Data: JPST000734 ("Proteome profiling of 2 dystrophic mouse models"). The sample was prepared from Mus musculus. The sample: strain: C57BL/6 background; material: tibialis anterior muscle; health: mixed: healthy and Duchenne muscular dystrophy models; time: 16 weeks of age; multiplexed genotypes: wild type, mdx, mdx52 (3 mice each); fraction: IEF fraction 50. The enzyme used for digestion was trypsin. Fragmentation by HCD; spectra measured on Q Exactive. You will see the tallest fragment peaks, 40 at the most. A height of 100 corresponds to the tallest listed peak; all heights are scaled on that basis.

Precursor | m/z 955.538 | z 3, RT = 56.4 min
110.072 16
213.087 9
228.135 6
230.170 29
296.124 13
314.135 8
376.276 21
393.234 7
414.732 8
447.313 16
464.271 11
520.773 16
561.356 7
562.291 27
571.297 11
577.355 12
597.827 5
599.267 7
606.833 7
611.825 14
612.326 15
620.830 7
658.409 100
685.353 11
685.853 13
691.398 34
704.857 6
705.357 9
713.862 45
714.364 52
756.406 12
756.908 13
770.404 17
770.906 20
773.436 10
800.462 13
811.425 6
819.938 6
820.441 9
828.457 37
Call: [+229.1629]-YALNHPDTVEGLVLINIDPNAK[+229.1629]
P(correct): 99%
Intensity explained: 96% | Order not fixed by the main ion series: P6-D7, L14-I17
Identified fragments: 110.072 [immonium H]; 213.087 [PD internal]; 228.135 [LN internal]; 230.170 [whole tag]; 296.124 [PDT-18 internal]; 314.135 [PDT internal]; 376.276 [y1]; 393.234 [b1]; 414.732 [b5^2+]; 447.313 [y2]; 464.271 [b2]; 520.773 [b7^2+]; 561.356 [y3]; 562.291 [b8-18^2+]; 571.297 [b8^2+]; 577.355 [b3]; 599.267 [PDTVEG internal]; 611.825 [b9-18^2+]; 612.326 [b9-18^2+ isotope]; 620.830 [b9^2+]; 658.409 [y4]; 685.353 [b10^2+]; 685.853 [b10^2+ isotope]; 691.398 [b4]; 704.857 [b11-18^2+]; 705.357 [b11-18^2+ isotope]; 713.862 [b11^2+]; 714.364 [b11^2+ isotope]; 756.406 [y5-17]; 770.404 [b12^2+]; 770.906 [b12^2+ isotope]; 773.436 [y5]; 800.462 [a5]; 811.425 [b5-17]; 819.938 [b13^2+]; 820.441 [b13^2+ isotope]; 828.457 [b5]